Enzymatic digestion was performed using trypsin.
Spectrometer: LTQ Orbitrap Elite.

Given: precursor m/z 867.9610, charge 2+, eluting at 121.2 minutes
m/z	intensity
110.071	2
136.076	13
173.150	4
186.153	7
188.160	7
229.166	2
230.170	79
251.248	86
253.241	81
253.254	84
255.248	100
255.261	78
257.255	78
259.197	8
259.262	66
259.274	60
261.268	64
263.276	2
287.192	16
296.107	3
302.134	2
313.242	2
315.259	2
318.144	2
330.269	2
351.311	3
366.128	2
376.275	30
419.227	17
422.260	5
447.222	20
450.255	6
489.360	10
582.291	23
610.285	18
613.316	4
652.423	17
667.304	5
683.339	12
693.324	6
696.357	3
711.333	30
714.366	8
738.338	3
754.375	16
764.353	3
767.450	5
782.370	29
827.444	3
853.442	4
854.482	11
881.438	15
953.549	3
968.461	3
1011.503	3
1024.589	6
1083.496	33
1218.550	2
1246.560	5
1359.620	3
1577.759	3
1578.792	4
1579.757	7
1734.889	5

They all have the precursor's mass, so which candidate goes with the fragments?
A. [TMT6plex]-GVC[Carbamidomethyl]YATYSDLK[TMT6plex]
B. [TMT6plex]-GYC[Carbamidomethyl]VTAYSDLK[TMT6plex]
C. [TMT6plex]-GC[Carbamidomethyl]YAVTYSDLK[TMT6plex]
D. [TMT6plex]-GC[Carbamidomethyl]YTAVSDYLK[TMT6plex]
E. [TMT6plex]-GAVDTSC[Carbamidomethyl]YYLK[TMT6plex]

Answer: D
Ion matches (b and y): 7 for A, 9 for B, 9 for C, 15 for D and 8 for E.

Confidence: 99%
Ion assignments:
- 376.275: y(1)
- 489.360: y(2)
- 652.423: y(3)
- 767.450: y(4)
- 854.482: y(5)
- 953.549: y(6)
- 1024.589: y(7)
- 287.192: b(1)
- 447.222: b(2)
- 610.285: b(3)
- 711.333: b(4)
- 782.370: b(5)
- 881.438: b(6)
- 1083.496: b(8)
- 1246.560: b(9)
- 693.324: b(4)-18
- 764.353: b(5)-18
- 259.197: a(1)
- 419.227: a(2)
- 582.291: a(3)
- 683.339: a(4)
- 754.375: a(5)
- 853.442: a(6)
- 302.134: internal-VSD
- 366.128: internal-SDY
- 136.076: Y immonium
- 230.170: tag ion